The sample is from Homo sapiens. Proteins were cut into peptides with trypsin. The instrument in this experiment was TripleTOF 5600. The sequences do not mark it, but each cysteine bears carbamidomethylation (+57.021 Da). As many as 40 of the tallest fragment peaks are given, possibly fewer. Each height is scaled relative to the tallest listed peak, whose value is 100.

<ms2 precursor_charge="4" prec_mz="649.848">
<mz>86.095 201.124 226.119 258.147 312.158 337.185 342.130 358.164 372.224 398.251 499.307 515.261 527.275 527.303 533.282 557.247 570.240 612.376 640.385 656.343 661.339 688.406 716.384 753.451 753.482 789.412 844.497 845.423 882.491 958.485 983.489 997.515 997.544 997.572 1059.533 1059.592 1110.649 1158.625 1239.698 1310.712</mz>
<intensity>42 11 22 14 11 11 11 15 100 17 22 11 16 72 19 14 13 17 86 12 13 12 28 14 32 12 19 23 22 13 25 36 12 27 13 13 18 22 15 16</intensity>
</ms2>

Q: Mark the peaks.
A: y3 = 372.224; y6 = 716.384; y7 = 845.423; y8 = 958.485; y9 = 1059.533; y10 = 1158.625; b3 = 398.251; b4 = 527.303; b5 = 640.385; b6 = 753.451; b7 = 882.491; b8 = 997.544; b11 = 1310.712; y2-NH3 = 258.147; internal VT = 201.124; internal PQ = 226.119; internal IED = 358.164; immonium L/I = 86.095

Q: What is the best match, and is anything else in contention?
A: RIQEIIEDLEAQVTLECAIPQK
Confidence: 99%